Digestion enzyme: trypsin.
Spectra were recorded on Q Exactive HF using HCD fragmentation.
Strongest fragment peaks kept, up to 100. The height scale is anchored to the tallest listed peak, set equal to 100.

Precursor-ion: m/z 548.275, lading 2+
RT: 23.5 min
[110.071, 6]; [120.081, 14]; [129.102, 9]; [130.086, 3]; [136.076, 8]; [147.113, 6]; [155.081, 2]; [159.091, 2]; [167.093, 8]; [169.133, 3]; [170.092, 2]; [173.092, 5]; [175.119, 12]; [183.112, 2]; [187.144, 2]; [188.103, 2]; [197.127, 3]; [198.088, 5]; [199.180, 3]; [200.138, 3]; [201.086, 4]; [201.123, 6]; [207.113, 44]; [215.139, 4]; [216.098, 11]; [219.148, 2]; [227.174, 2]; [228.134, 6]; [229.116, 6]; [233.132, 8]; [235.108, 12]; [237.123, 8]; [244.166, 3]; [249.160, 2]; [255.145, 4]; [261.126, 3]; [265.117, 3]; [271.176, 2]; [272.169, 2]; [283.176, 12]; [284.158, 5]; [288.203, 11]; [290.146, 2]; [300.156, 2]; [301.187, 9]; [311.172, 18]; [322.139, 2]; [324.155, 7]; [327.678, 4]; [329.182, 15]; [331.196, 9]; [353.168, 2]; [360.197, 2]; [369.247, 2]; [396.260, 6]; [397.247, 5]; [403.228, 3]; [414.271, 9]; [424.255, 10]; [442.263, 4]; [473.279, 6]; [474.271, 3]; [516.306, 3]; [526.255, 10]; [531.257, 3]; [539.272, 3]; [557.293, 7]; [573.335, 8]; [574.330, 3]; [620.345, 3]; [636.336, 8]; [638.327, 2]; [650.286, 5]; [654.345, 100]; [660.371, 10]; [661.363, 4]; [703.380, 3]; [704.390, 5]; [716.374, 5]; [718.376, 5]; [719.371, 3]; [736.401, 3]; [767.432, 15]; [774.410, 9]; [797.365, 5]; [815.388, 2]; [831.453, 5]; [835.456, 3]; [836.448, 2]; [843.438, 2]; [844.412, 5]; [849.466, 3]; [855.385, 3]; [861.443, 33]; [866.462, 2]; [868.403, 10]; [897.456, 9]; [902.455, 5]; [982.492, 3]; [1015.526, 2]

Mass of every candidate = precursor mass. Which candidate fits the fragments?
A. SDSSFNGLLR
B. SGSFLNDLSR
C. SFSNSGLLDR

C fits best.

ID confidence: very strong
Peaks accounted for: a2 207.11, y8 861.44, imm. F 120.08, y1 175.12, b2 235.11, y6 660.37, y7 774.41, y5 573.34, y8-NH3 844.41, y3 403.23, p-H2O++ 539.27, y8-H2O 843.44, y2 290.15, b3 322.14